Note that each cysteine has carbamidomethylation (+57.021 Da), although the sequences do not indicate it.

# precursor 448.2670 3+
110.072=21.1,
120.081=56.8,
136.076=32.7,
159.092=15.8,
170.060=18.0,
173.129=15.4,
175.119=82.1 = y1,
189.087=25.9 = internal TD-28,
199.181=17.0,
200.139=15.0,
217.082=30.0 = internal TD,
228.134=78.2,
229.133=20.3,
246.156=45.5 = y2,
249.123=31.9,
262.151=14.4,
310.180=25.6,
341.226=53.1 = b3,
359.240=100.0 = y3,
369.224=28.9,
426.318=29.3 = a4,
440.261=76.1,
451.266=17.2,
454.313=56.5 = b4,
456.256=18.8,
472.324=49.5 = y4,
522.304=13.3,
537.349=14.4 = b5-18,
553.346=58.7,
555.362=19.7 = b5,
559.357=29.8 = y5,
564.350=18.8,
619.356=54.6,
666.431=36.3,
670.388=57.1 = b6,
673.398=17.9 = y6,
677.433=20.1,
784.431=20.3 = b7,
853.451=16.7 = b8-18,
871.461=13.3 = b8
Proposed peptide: RIALTDNSLIAR (confidence 99%)
Modifications: none; Formula: C57H103N19O18; Cleavages seen: 9 of 11; From protein: Large ribosomal subunit protein uL30 (Rpl7, P14148); Observed mass: 1341.779 Da

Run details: The material is from Mus musculus. The enzyme used for digestion was trypsin. Instrument: Q Exactive, HCD.